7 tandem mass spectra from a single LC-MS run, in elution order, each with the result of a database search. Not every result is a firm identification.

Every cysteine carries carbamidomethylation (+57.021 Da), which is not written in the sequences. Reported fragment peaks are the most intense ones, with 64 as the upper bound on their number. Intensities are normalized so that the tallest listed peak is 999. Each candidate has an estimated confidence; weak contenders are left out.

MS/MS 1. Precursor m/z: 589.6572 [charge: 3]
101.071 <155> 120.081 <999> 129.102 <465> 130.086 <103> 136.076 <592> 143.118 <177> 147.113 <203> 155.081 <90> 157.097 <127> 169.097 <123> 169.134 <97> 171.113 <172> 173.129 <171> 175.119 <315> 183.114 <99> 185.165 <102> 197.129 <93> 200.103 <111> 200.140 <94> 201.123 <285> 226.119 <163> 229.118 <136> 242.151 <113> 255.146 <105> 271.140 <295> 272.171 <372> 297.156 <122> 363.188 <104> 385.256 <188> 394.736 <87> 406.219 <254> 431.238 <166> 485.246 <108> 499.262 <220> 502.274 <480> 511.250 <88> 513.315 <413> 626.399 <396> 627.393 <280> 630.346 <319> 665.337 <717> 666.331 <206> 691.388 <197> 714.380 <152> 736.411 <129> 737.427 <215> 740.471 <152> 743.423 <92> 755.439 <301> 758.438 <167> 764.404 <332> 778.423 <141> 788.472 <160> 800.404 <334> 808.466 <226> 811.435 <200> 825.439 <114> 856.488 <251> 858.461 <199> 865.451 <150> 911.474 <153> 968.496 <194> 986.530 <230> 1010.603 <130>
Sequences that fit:
1. VERNPPAFTELQLPR - 99%
Annotation:
101.071 <155> [immonium Q] 120.081 <999> [immonium F] 129.102 <465> [unassigned] 130.086 <103> [unassigned] 136.076 <592> [unassigned] 143.118 <177> [unassigned] 147.113 <203> [unassigned] 155.081 <90> [unassigned] 157.097 <127> [unassigned] 169.097 <123> [unassigned] 169.134 <97> [unassigned] 171.113 <172> [unassigned] 173.129 <171> [unassigned] 175.119 <315> [y1] 183.114 <99> [unassigned] 185.165 <102> [unassigned] 197.129 <93> [unassigned] 200.103 <111> [unassigned] 200.140 <94> [unassigned] 201.123 <285> [a2] 226.119 <163> [unassigned] 229.118 <136> [b2] 242.151 <113> [unassigned] 255.146 <105> [y2-NH3] 271.140 <295> [unassigned] 272.171 <372> [y2] 297.156 <122> [unassigned] 363.188 <104> [unassigned] 385.256 <188> [y3] 394.736 <87> [unassigned] 406.219 <254> [unassigned] 431.238 <166> [unassigned] 485.246 <108> [unassigned] 499.262 <220> [b4] 502.274 <480> [unassigned] 511.250 <88> [unassigned] 513.315 <413> [y4] 626.399 <396> [y5] 627.393 <280> [unassigned] 630.346 <319> [unassigned] 665.337 <717> [unassigned] 666.331 <206> [unassigned] 691.388 <197> [unassigned] 714.380 <152> [unassigned] 736.411 <129> [a7] 737.427 <215> [y6-H2O] 740.471 <152> [unassigned] 743.423 <92> [unassigned] 755.439 <301> [y6] 758.438 <167> [unassigned] 764.404 <332> [b7] 778.423 <141> [unassigned] 788.472 <160> [unassigned] 800.404 <334> [unassigned] 808.466 <226> [unassigned] 811.435 <200> [unassigned] 825.439 <114> [y14-H2O^2] 856.488 <251> [y7] 858.461 <199> [unassigned] 865.451 <150> [unassigned] 911.474 <153> [b8] 968.496 <194> [unassigned] 986.530 <230> [y8-NH3] 1010.603 <130> [unassigned]

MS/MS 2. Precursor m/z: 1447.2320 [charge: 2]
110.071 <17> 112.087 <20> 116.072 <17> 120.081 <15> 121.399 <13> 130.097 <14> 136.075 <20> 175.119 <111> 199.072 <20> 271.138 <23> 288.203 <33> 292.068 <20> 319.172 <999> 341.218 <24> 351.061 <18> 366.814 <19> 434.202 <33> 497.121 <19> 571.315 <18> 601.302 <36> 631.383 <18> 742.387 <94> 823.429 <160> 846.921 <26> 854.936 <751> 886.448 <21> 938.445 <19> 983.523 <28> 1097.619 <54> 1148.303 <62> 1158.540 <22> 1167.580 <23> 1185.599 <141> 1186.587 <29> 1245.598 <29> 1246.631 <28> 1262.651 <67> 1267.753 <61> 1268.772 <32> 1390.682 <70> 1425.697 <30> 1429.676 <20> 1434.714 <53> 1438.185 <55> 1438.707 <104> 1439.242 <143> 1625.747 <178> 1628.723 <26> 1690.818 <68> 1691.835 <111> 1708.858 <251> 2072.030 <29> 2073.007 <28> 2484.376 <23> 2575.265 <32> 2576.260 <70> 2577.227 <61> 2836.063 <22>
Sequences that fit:
1. LVQAAQMLQSDPYSVPARDYLIDGSR - 90%
Annotation:
110.071 <17> [unassigned] 112.087 <20> [immonium R-NH3] 116.072 <17> [unassigned] 120.081 <15> [unassigned] 121.399 <13> [unassigned] 130.097 <14> [unassigned] 136.075 <20> [immonium Y] 175.119 <111> [y1] 199.072 <20> [unassigned] 271.138 <23> [internal QAA] 288.203 <33> [unassigned] 292.068 <20> [unassigned] 319.172 <999> [y3] 341.218 <24> [b3] 351.061 <18> [unassigned] 366.814 <19> [unassigned] 434.202 <33> [y4] 497.121 <19> [unassigned] 571.315 <18> [unassigned] 601.302 <36> [unassigned] 631.383 <18> [unassigned] 742.387 <94> [b7] 823.429 <160> [y7] 846.921 <26> [unassigned] 854.936 <751> [y15^2] 886.448 <21> [unassigned] 938.445 <19> [y8] 983.523 <28> [b9] 1097.619 <54> [unassigned] 1148.303 <62> [unassigned] 1158.540 <22> [unassigned] 1167.580 <23> [b11-H2O] 1185.599 <141> [b11] 1186.587 <29> [unassigned] 1245.598 <29> [y11-NH3] 1246.631 <28> [unassigned] 1262.651 <67> [y11] 1267.753 <61> [unassigned] 1268.772 <32> [unassigned] 1390.682 <70> [y25^2] 1425.697 <30> [unassigned] 1429.676 <20> [unassigned] 1434.714 <53> [unassigned] 1438.185 <55> [unassigned] 1438.707 <104> [p-NH3^2] 1439.242 <143> [unassigned] 1625.747 <178> [unassigned] 1628.723 <26> [unassigned] 1690.818 <68> [unassigned] 1691.835 <111> [y15-NH3] 1708.858 <251> [y15] 2072.030 <29> [unassigned] 2073.007 <28> [unassigned] 2484.376 <23> [unassigned] 2575.265 <32> [b23] 2576.260 <70> [b23 13C] 2577.227 <61> [unassigned] 2836.063 <22> [unassigned]

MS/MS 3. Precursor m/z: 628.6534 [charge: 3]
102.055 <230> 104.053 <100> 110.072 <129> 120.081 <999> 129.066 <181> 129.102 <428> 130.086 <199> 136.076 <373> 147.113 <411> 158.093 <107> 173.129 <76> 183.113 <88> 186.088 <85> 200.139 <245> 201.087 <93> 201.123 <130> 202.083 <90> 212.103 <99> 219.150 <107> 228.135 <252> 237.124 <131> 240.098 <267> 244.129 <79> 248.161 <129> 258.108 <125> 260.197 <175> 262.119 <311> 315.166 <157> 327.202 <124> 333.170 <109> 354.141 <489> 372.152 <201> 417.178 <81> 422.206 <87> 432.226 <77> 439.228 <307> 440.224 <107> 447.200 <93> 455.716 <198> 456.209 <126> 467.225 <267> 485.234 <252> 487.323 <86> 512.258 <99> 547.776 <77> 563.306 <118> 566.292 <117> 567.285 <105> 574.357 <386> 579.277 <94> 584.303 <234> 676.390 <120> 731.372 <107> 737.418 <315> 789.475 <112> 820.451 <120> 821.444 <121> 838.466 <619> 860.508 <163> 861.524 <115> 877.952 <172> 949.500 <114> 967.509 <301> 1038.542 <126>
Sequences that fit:
1. EQNIVFN(deam)AETYSNLIK - 80%
2. EQNIVFNAETYSNLIK as its M+1 isotope - 15%
Deamidation and a 13C precursor both add about 1 Da.
Annotation for the first candidate:
102.055 <230> [a1] 104.053 <100> [unassigned] 110.072 <129> [unassigned] 120.081 <999> [immonium F] 129.066 <181> [unassigned] 129.102 <428> [y1-H2O] 130.086 <199> [y1-NH3] 136.076 <373> [immonium Y] 147.113 <411> [y1] 158.093 <107> [unassigned] 173.129 <76> [unassigned] 183.113 <88> [unassigned] 186.088 <85> [unassigned] 200.139 <245> [internal NI-CO] 201.087 <93> [internal AE] 201.123 <130> [unassigned] 202.083 <90> [internal SN] 212.103 <99> [unassigned] 219.150 <107> [unassigned] 228.135 <252> [internal NI] 237.124 <131> [unassigned] 240.098 <267> [b2-H2O] 244.129 <79> [unassigned] 248.161 <129> [unassigned] 258.108 <125> [b2] 260.197 <175> [y2] 262.119 <311> [unassigned] 315.166 <157> [internal SNL] 327.202 <124> [internal NIV] 333.170 <109> [unassigned] 354.141 <489> [b3-H2O] 372.152 <201> [b3] 417.178 <81> [unassigned] 422.206 <87> [unassigned] 432.226 <77> [unassigned] 439.228 <307> [unassigned] 440.224 <107> [unassigned] 447.200 <93> [unassigned] 455.716 <198> [unassigned] 456.209 <126> [unassigned] 467.225 <267> [b4-H2O] 485.234 <252> [b4] 487.323 <86> [y4] 512.258 <99> [unassigned] 547.776 <77> [unassigned] 563.306 <118> [unassigned] 566.292 <117> [b5-H2O] 567.285 <105> [unassigned] 574.357 <386> [y5] 579.277 <94> [unassigned] 584.303 <234> [b5] 676.390 <120> [unassigned] 731.372 <107> [b6] 737.418 <315> [y6] 789.475 <112> [unassigned] 820.451 <120> [y7-H2O] 821.444 <121> [y7-NH3] 838.466 <619> [y7] 860.508 <163> [unassigned] 861.524 <115> [unassigned] 877.952 <172> [y15^2] 949.500 <114> [y8-H2O] 967.509 <301> [y8] 1038.542 <126> [y9]

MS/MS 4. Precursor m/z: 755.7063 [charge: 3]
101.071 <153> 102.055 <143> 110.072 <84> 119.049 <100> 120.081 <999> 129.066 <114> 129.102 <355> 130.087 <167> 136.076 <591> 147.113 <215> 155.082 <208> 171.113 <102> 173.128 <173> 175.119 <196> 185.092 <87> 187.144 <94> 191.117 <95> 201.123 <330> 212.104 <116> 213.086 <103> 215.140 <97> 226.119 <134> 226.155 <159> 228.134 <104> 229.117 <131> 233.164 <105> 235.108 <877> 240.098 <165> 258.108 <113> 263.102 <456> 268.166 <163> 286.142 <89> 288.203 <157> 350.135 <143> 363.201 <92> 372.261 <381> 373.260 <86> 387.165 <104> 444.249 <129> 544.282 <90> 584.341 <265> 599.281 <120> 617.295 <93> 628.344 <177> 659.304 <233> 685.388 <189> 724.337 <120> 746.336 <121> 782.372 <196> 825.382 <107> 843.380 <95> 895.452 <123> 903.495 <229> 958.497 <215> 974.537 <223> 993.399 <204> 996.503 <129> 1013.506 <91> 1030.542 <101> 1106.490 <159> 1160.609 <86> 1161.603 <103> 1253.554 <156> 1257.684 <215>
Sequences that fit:
1. DFSPGLFEDPSVAFATPDPKK - 99%
Annotation:
101.071 <153> [unassigned] 102.055 <143> [immonium E] 110.072 <84> [unassigned] 119.049 <100> [unassigned] 120.081 <999> [immonium F] 129.066 <114> [unassigned] 129.102 <355> [y1-H2O] 130.087 <167> [y1-NH3] 136.076 <591> [unassigned] 147.113 <215> [y1] 155.082 <208> [internal PG] 171.113 <102> [internal GL] 173.128 <173> [unassigned] 175.119 <196> [unassigned] 185.092 <87> [internal SP] 187.144 <94> [unassigned] 191.117 <95> [unassigned] 201.123 <330> [unassigned] 212.104 <116> [unassigned] 213.086 <103> [internal DP] 215.140 <97> [unassigned] 226.119 <134> [unassigned] 226.155 <159> [internal PK] 228.134 <104> [unassigned] 229.117 <131> [unassigned] 233.164 <105> [unassigned] 235.108 <877> [a2] 240.098 <165> [unassigned] 258.108 <113> [unassigned] 263.102 <456> [b2] 268.166 <163> [internal PGL] 286.142 <89> [unassigned] 288.203 <157> [unassigned] 350.135 <143> [b3] 363.201 <92> [unassigned] 372.261 <381> [y3] 373.260 <86> [unassigned] 387.165 <104> [unassigned] 444.249 <129> [unassigned] 544.282 <90> [unassigned] 584.341 <265> [y5] 599.281 <120> [b6-H2O] 617.295 <93> [b6] 628.344 <177> [unassigned] 659.304 <233> [internal PGLFED] 685.388 <189> [y6] 724.337 <120> [unassigned] 746.336 <121> [unassigned] 782.372 <196> [unassigned] 825.382 <107> [unassigned] 843.380 <95> [unassigned] 895.452 <123> [unassigned] 903.495 <229> [y8] 958.497 <215> [y18^2] 974.537 <223> [y9] 993.399 <204> [unassigned] 996.503 <129> [unassigned] 1013.506 <91> [unassigned] 1030.542 <101> [unassigned] 1106.490 <159> [unassigned] 1160.609 <86> [unassigned] 1161.603 <103> [unassigned] 1253.554 <156> [unassigned] 1257.684 <215> [y12]

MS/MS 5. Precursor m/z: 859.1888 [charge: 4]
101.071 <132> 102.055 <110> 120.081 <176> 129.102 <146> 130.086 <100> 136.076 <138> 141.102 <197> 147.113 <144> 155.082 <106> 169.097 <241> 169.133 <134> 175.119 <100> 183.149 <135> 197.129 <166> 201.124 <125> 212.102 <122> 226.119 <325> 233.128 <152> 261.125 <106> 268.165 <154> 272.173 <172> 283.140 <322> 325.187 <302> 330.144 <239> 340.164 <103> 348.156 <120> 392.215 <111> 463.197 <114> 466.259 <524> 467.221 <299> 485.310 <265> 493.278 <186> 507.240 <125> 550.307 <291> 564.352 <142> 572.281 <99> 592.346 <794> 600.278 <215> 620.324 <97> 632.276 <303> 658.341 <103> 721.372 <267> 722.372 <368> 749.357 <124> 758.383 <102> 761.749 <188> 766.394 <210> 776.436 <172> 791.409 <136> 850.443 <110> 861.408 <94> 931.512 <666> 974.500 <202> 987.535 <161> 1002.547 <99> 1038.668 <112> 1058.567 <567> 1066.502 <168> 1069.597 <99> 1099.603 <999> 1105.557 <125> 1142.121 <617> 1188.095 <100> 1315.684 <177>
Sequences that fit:
1. PVAPQVPSPGGAPGQGPYPYSLSEPAPLTLDTSGK as its M+1 isotope - 90%
Annotation:
101.071 <132> [immonium Q] 102.055 <110> [immonium E] 120.081 <176> [unassigned] 129.102 <146> [y1-H2O] 130.086 <100> [y1-NH3] 136.076 <138> [immonium Y] 141.102 <197> [internal AP-CO] 147.113 <144> [y1] 155.082 <106> [internal PG] 169.097 <241> [internal AP] 169.133 <134> [a2] 175.119 <100> [unassigned] 183.149 <135> [unassigned] 197.129 <166> [b2] 201.124 <125> [internal SL] 212.102 <122> [internal PGG] 226.119 <325> [internal PQ] 233.128 <152> [internal PY-CO] 261.125 <106> [internal PY] 268.165 <154> [b3] 272.173 <172> [unassigned] 283.140 <322> [internal PGQ] 325.187 <302> [internal PQV] 330.144 <239> [internal PYS-H2O] 340.164 <103> [internal PGQG] 348.156 <120> [internal PYS] 392.215 <111> [y4] 463.197 <114> [unassigned] 466.259 <524> [y9^2] 467.221 <299> [unassigned] 485.310 <265> [unassigned] 493.278 <186> [b5] 507.240 <125> [y5] 550.307 <291> [y11^2] 564.352 <142> [a6] 572.281 <99> [unassigned] 592.346 <794> [b6] 600.278 <215> [internal PGQGPY] 620.324 <97> [y6] 632.276 <303> [unassigned] 658.341 <103> [y13^2] 721.372 <267> [y7] 722.372 <368> [y7 13C] 749.357 <124> [unassigned] 758.383 <102> [unassigned] 761.749 <188> [unassigned] 766.394 <210> [unassigned] 776.436 <172> [b8] 791.409 <136> [unassigned] 850.443 <110> [unassigned] 861.408 <94> [unassigned] 931.512 <666> [y9] 974.500 <202> [unassigned] 987.535 <161> [b11] 1002.547 <99> [y10] 1038.668 <112> [unassigned] 1058.567 <567> [b12] 1066.502 <168> [unassigned] 1069.597 <99> [unassigned] 1099.603 <999> [y11] 1105.557 <125> [unassigned] 1142.121 <617> [unassigned] 1188.095 <100> [y23^2] 1315.684 <177> [y13]

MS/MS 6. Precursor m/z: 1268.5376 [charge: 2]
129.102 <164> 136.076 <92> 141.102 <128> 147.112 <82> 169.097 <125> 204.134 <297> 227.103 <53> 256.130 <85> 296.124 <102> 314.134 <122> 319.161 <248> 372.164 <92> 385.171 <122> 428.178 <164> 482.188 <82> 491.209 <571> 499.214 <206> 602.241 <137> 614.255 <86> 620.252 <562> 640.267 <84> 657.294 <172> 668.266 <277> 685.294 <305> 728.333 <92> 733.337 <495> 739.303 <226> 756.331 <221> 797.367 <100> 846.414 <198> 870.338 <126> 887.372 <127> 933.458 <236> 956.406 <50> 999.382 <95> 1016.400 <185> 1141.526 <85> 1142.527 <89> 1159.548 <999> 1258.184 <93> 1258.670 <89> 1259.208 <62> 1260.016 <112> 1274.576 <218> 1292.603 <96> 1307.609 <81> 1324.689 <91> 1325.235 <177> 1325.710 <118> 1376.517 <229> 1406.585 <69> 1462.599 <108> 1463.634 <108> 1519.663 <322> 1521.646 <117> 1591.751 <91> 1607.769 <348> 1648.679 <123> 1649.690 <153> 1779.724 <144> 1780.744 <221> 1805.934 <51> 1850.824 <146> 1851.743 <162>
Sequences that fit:
1. APSENWAMEGGMDPESLLEGDDGK as its M+1 isotope - 90%
Annotation:
129.102 <164> [y1-H2O] 136.076 <92> [unassigned] 141.102 <128> [a2] 147.112 <82> [y1] 169.097 <125> [b2] 204.134 <297> [y2] 227.103 <53> [internal PE] 256.130 <85> [b3] 296.124 <102> [internal PSE-H2O] 314.134 <122> [internal PSE] 319.161 <248> [y3] 372.164 <92> [internal NWA] 385.171 <122> [b4] 428.178 <164> [internal PSEN] 482.188 <82> [b5-NH3] 491.209 <571> [y5] 499.214 <206> [b5] 602.241 <137> [y6-H2O] 614.255 <86> [internal PSENW] 620.252 <562> [y6] 640.267 <84> [unassigned] 657.294 <172> [a6] 668.266 <277> [b6-NH3] 685.294 <305> [b6] 728.333 <92> [a7] 733.337 <495> [y7] 739.303 <226> [b7-NH3] 756.331 <221> [b7] 797.367 <100> [unassigned] 846.414 <198> [y8] 870.338 <126> [b8-NH3] 887.372 <127> [b8] 933.458 <236> [y9] 956.406 <50> [unassigned] 999.382 <95> [b9-NH3] 1016.400 <185> [unassigned] 1141.526 <85> [unassigned] 1142.527 <89> [y11-NH3] 1159.548 <999> [y11] 1258.184 <93> [unassigned] 1258.670 <89> [unassigned] 1259.208 <62> [unassigned] 1260.016 <112> [unassigned] 1274.576 <218> [y12] 1292.603 <96> [unassigned] 1307.609 <81> [unassigned] 1324.689 <91> [unassigned] 1325.235 <177> [unassigned] 1325.710 <118> [unassigned] 1376.517 <229> [b13] 1406.585 <69> [unassigned] 1462.599 <108> [unassigned] 1463.634 <108> [unassigned] 1519.663 <322> [y15] 1521.646 <117> [unassigned] 1591.751 <91> [unassigned] 1607.769 <348> [unassigned] 1648.679 <123> [unassigned] 1649.690 <153> [unassigned] 1779.724 <144> [unassigned] 1780.744 <221> [unassigned] 1805.934 <51> [unassigned] 1850.824 <146> [unassigned] 1851.743 <162> [unassigned]

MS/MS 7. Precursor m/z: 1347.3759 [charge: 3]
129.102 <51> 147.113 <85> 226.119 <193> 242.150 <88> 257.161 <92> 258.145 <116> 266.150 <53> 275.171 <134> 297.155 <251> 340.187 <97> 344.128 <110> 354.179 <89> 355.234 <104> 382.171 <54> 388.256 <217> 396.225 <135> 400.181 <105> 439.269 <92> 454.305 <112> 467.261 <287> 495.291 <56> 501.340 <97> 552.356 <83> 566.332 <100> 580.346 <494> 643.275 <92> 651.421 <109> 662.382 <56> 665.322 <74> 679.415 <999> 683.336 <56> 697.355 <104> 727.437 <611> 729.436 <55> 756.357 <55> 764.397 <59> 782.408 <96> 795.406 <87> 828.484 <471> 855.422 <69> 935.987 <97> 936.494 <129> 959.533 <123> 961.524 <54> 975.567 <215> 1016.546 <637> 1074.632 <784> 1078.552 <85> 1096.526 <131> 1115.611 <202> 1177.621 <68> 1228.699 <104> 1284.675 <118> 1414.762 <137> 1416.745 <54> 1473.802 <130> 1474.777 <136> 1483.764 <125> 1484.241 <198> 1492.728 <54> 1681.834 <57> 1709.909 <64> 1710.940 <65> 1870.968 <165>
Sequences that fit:
1. PQAGLIVPQAVPSSQPSVVGAGEPMDLGELVGMTPEIIQK - 99%
Annotation:
129.102 <51> [y1-H2O] 147.113 <85> [y1] 226.119 <193> [b2] 242.150 <88> [internal IQ] 257.161 <92> [y2-H2O] 258.145 <116> [y2-NH3] 266.150 <53> [unassigned] 275.171 <134> [y2] 297.155 <251> [b3] 340.187 <97> [internal PEI] 344.128 <110> [internal PMD] 354.179 <89> [b4] 355.234 <104> [internal IIQ] 382.171 <54> [unassigned] 388.256 <217> [y3] 396.225 <135> [internal VPQA] 400.181 <105> [internal PSSQ] 439.269 <92> [a5] 454.305 <112> [unassigned] 467.261 <287> [b5] 495.291 <56> [unassigned] 501.340 <97> [y4] 552.356 <83> [unassigned] 566.332 <100> [unassigned] 580.346 <494> [b6] 643.275 <92> [internal PMDLGE] 651.421 <109> [a7] 662.382 <56> [b7-NH3] 665.322 <74> [unassigned] 679.415 <999> [b7] 683.336 <56> [unassigned] 697.355 <104> [unassigned] 727.437 <611> [y6] 729.436 <55> [unassigned] 756.357 <55> [unassigned] 764.397 <59> [unassigned] 782.408 <96> [unassigned] 795.406 <87> [unassigned] 828.484 <471> [y7] 855.422 <69> [unassigned] 935.987 <97> [y17^2] 936.494 <129> [y17^2 13C] 959.533 <123> [y8] 961.524 <54> [unassigned] 975.567 <215> [b10] 1016.546 <637> [y9] 1074.632 <784> [b11] 1078.552 <85> [unassigned] 1096.526 <131> [unassigned] 1115.611 <202> [y10] 1177.621 <68> [unassigned] 1228.699 <104> [y11] 1284.675 <118> [unassigned] 1414.762 <137> [y13] 1416.745 <54> [unassigned] 1473.802 <130> [b15] 1474.777 <136> [unassigned] 1483.764 <125> [unassigned] 1484.241 <198> [unassigned] 1492.728 <54> [unassigned] 1681.834 <57> [unassigned] 1709.909 <64> [unassigned] 1710.940 <65> [unassigned] 1870.968 <165> [y17]

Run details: Source species: Homo sapiens. Experimental condition: material: cell line; strain: A2780. The peptides result from digestion with trypsin. MS2 fragmentation method: HCD.